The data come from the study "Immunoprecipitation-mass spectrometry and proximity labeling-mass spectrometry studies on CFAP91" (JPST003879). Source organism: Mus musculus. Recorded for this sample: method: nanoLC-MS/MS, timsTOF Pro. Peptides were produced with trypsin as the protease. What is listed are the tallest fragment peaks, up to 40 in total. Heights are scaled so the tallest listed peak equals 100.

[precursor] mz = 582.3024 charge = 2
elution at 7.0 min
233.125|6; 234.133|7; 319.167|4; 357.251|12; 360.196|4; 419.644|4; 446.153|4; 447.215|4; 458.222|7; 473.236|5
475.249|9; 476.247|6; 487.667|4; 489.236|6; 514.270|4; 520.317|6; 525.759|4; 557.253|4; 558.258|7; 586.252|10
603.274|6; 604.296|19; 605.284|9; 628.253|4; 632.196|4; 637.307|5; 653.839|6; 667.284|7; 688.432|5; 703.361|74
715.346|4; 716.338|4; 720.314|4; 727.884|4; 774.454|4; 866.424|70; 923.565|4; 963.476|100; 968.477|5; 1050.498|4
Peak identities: y4-NH3+ = 458.222, y8-H2O++ = 473.236, y4+ = 475.249, internal PYVE = 489.236, y9++ = 525.759, internal PYVEN = 603.274, y5+ = 604.296, y6+ = 703.361, y7+ = 866.424, y8+ = 963.476, y9+ = 1050.498
Peptide: LSPYVENVDK [near certain, 99%]
Chemical formula: C52H82N12O18
Calculated mass: 1162.5870 Da
Precursor error: +2.8 ppm
Explained intensity: 67%
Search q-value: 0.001
From protein: Beta/gamma crystallin domain-containing protein 3 (Crybg3, Q80W49)
Species: Mus musculus